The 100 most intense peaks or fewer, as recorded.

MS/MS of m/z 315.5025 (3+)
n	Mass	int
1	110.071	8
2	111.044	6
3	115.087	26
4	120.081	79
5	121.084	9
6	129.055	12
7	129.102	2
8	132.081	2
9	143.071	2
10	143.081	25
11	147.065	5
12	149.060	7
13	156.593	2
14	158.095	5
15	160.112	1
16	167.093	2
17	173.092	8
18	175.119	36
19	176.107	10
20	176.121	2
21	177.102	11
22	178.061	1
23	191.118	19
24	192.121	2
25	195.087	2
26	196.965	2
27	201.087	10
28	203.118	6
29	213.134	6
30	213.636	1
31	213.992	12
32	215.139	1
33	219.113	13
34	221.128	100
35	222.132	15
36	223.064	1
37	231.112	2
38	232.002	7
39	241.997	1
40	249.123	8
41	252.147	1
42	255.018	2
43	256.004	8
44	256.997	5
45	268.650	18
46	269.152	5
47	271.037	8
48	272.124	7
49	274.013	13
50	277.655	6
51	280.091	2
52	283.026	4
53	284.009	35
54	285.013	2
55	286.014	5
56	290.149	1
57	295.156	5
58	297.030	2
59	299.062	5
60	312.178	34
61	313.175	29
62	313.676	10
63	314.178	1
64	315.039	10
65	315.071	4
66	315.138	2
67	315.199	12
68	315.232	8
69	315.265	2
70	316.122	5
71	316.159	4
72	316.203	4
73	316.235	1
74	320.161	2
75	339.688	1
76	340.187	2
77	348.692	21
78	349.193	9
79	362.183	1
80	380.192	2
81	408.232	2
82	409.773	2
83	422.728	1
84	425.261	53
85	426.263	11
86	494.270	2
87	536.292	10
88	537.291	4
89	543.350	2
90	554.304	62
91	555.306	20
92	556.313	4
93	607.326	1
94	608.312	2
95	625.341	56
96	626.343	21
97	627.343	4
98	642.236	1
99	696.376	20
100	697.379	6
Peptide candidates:
1. TFAAELHR (secure)
Modified residues: none; Molecular formula: C42H65N13O12; Monoisotopic mass: 943.4876 Da; Precursor error: -2.0 ppm; Backbone bonds with an ion: 6 of 7; From protein: Gamma-tubulin complex component 4 (TUBGCP4, Q9UGJ1); Residues: 306-313; Protein's organism: Homo sapiens
Marked peaks: 175.12 = y1; 312.18 = y2; 156.59 = y2^2+; 425.26 = y3; 213.13 = y3^2+; 554.30 = y4; 277.66 = y4^2+; 625.34 = y5; 313.18 = y5^2+; 696.38 = y6; 348.69 = y6^2+; 249.12 = b2; 320.16 = b3; 158.10 = y1-NH3; 408.23 = y3-NH3; 536.29 = y4-H2O; 268.65 = y4-H2O^2+; 607.33 = y5-H2O; 608.31 = y5-NH3; 339.69 = y6-H2O^2+; 231.11 = b2-H2O; 221.13 = a2; 115.09 = internal-AA-CO; 143.08 = internal-AA; 173.09 = internal-AE-CO; 191.12 = internal-FA-CO; 201.09 = internal-AE; 219.11 = internal-FA; 272.12 = internal-AAE; 290.15 = internal-FAA; 362.18 = internal-ELH-H2O; 380.19 = internal-ELH; 110.07 = imm H; 120.08 = imm F; 121.08 = imm F iso1; 176.12 = y1 iso1; 192.12 = internal-FA-CO iso1; 213.64 = y3^2+ iso1; 222.13 = a2 iso1; 269.15 = y4-H2O^2+ iso1; 313.68 = y5^2+ iso1; 314.18 = y5^2+ iso2; 349.19 = y6^2+ iso1; 426.26 = y3 iso1; 537.29 = y4-H2O iso1; 555.31 = y4 iso1; 556.31 = y4 iso2; 626.34 = y5 iso1; 627.34 = y5 iso2; 697.38 = y6 iso1

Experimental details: Source species: Homo sapiens. The spectra were recorded with HCD fragmentation.